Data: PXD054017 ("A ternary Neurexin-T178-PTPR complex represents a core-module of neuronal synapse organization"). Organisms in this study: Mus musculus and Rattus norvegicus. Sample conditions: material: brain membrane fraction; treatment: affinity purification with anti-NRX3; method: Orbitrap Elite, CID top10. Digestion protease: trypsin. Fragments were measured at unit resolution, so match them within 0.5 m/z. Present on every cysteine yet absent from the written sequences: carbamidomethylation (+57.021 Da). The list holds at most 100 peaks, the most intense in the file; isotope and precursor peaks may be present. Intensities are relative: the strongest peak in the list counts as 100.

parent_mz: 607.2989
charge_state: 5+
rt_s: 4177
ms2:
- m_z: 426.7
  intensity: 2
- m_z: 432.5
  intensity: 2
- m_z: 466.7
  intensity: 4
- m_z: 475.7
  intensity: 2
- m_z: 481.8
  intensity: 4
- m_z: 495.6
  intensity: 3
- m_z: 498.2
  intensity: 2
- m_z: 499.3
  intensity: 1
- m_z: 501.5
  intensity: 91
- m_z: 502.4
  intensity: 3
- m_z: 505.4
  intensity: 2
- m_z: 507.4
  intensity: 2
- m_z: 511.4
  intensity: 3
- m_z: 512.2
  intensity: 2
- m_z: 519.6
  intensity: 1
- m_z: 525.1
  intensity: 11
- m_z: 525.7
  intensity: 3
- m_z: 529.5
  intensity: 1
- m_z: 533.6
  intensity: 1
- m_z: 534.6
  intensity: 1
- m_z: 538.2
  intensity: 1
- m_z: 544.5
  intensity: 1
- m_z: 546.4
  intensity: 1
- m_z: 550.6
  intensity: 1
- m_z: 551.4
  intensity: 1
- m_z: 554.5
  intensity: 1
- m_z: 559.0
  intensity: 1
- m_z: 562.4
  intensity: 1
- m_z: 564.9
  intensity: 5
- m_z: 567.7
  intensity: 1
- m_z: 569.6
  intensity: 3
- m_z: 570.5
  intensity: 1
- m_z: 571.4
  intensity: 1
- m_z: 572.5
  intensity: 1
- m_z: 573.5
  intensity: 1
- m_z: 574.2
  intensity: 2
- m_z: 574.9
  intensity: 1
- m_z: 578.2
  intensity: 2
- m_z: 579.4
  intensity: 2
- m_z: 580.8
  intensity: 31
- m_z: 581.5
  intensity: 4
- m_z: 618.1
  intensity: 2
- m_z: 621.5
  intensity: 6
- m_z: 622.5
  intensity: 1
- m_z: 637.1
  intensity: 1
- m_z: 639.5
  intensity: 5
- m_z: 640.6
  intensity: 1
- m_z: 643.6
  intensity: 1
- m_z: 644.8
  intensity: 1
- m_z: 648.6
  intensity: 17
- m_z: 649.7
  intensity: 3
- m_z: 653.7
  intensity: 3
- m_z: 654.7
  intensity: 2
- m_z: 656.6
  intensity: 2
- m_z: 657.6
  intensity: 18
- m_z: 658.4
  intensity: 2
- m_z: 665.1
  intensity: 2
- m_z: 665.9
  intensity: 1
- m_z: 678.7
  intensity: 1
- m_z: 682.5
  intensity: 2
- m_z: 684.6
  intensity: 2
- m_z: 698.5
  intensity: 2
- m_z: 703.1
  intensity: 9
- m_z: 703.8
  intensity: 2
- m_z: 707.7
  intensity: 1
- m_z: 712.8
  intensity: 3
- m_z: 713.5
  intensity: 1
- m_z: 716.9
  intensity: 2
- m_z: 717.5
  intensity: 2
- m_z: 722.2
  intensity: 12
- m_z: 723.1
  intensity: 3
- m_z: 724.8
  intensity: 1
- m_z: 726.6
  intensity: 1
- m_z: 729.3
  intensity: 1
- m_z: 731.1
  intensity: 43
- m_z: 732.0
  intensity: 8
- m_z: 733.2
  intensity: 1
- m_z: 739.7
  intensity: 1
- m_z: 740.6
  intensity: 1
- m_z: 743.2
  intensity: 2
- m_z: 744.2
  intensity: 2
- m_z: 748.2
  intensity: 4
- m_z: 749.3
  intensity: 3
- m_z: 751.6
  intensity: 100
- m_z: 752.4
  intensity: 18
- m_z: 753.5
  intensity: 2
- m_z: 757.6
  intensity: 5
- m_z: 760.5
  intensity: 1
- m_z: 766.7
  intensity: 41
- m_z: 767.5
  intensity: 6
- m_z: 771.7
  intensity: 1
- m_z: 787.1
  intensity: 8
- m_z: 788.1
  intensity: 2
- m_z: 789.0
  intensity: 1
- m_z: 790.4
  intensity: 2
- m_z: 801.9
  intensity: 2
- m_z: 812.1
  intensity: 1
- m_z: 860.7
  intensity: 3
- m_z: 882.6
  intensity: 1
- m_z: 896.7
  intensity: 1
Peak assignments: 703.1 (y11++) | 751.6 (y12++) | 501.5 (y12+++) | 787.1 (y13++) | 525.1 (y13+++) | 657.6 (b11++) | 731.1 (b12++) | 766.7 (b13++) | 722.2 (b12-H2O++)
Possible identities:
1. LIKDHLFEESTFAPYIDELSDEQHR (highly likely, 95%)
Error: +0.6 ppm | From protein: Reticulon-1 (Rtn1, Q8K0T0)